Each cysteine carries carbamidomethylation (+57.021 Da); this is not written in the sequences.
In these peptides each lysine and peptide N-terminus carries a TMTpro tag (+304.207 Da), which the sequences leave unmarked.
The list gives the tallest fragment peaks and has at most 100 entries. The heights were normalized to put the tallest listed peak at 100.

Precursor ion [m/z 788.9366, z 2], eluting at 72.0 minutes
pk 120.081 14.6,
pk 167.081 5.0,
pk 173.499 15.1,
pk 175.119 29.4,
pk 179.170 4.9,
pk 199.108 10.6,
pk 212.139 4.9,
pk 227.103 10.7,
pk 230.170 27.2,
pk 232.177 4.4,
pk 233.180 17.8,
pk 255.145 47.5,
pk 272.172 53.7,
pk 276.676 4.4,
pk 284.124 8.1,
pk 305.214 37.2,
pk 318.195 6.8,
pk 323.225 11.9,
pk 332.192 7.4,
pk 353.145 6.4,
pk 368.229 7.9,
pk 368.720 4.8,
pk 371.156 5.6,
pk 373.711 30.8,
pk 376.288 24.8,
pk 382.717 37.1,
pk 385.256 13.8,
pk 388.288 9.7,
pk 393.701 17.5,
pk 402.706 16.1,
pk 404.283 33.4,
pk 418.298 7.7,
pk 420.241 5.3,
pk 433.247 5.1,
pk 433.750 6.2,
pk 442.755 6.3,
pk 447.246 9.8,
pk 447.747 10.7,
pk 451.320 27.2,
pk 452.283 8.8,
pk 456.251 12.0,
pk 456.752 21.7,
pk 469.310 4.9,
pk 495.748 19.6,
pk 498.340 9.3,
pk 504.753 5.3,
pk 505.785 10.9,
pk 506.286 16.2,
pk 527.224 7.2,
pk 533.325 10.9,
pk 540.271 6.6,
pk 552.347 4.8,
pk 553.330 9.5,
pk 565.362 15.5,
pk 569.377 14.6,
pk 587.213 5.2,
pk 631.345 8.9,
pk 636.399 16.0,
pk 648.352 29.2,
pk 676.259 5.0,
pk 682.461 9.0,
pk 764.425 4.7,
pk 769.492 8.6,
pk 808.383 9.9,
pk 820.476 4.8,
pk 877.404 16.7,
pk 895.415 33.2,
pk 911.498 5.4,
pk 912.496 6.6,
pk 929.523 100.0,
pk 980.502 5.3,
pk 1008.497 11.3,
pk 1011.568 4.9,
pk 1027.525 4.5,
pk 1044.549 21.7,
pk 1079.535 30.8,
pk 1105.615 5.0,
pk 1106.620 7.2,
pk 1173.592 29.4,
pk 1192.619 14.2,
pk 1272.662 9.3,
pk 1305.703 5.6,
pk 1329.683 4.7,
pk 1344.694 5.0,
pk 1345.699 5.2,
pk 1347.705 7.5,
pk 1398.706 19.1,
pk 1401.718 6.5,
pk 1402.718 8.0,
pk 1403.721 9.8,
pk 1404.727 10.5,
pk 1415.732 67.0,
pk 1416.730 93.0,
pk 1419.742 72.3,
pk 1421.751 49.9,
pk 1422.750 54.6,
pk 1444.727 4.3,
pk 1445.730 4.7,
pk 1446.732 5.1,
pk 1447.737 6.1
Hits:
  VEDCSIALLPR (99%)
Elemental formula: C62[13C]7H118N16[15N]2O21S; Error: -1.8 ppm; Matched intensity: 40%; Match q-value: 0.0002; Taxon: Rattus norvegicus; Measured neutral mass: 1575.859 Da; Order not shown by the fragments: none
Assignments: 929.523 y8, 272.172 y2, 255.145 y2-NH3, 305.214 whole tag, 404.283 b1, 895.415 b5, 1079.535 b7, 175.119 y1, 1173.592 y10, 648.352 b3, 376.288 a1, 456.752 y8-NH3^2, 1044.549 y9, 877.404 b5-H2O, 569.377 y5, 1192.619 b8, 385.256 y3, 1008.497 b6, 533.325 b2, 808.383 b4, 498.340 y4, 682.461 y6, 769.492 y7, 368.229 y3-NH3, 912.496 y8-NH3, 1305.703 b9, 980.502 a6, 552.347 y5-NH3, 1027.525 y9-NH3, 276.676 y5-NH3^2

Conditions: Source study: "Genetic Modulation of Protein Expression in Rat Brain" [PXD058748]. Species: Rattus norvegicus. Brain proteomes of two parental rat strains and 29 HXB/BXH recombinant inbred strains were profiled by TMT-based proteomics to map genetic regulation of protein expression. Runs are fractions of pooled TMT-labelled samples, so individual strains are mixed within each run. The sample: material: whole brain. The digesting enzyme was trypsin. Instrument and fragmentation method: Orbitrap Fusion, HCD.